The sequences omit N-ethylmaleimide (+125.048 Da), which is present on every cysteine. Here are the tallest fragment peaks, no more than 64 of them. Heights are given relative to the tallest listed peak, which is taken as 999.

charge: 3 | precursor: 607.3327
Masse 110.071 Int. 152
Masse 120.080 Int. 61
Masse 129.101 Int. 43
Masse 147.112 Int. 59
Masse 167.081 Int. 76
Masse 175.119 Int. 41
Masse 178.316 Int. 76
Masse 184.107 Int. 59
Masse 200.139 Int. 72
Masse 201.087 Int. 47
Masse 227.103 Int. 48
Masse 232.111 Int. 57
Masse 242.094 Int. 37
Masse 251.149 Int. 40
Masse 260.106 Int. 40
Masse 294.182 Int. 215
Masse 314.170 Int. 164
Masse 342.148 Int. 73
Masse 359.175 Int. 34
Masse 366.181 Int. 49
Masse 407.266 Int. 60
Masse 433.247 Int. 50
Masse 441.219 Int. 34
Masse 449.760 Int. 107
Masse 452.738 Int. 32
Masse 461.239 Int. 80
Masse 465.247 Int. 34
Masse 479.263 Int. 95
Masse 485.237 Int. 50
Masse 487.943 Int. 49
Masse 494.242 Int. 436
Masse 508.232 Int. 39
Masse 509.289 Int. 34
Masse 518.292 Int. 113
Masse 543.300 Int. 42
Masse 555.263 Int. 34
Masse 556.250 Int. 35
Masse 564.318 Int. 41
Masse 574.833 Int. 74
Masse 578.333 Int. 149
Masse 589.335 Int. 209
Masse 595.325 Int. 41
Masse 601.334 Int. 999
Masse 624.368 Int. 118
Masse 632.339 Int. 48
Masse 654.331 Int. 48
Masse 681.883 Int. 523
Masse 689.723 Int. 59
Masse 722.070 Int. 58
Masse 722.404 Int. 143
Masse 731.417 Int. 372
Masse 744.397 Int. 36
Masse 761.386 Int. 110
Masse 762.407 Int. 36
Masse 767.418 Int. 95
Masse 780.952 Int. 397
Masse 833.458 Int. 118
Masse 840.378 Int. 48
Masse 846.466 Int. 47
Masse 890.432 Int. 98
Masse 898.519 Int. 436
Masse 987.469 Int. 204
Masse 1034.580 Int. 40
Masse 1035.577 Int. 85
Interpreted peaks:
110.071 → imm(H)
129.101 → y1-H2O
147.112 → y1
232.111 → a2
242.094 → b2-H2O
260.106 → b2
314.170 → internal VVD
342.148 → b3-NH3
359.175 → b3
441.219 → b4-NH3
449.760 → y8(2+)
452.738 → b8-H2O(2+)
465.247 → internal DVLH
487.943 → y13(3+)
509.289 → y9-H2O(2+)
518.292 → y9(2+)
555.263 → b5-H2O
556.250 → b5-NH3
574.833 → y10(2+)
601.334 → precursor-H2O(3+)
624.368 → y11(2+)
654.331 → b6-H2O
681.883 → y12(2+)
722.404 → y13-H2O(2+)
731.417 → y13(2+)
744.397 → b13(2+)
767.418 → b7-H2O
780.952 → y14(2+)
846.466 → y15(2+)
898.519 → y8
1035.577 → y9
Peptide matches:
- QMVVDVLHPTRPNVSK	99%
Mods: none; Formula: C79H134N24O23S; Theoretical neutral mass: 1818.9774 Da; Explained intensity: 61%; Bond coverage: 10 of 15; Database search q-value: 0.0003; Measured neutral mass: 1818.976 Da; Order not shown by the fragments: P9-N13, V14-S15

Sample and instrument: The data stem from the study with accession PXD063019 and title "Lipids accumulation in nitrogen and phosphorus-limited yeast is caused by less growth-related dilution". The study covers Yarrowia lipolytica and Rhodotorula toruloides. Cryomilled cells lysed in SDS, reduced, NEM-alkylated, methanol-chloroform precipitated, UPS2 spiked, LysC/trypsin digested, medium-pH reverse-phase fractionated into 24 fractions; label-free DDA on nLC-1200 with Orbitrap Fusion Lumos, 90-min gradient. Conditions of this sample: strain: IFO0880; material: cells; method: label-free data-dependent acquisition, Orbitrap Fusion Lumos. Digest: trypsin. Fragmentation = HCD.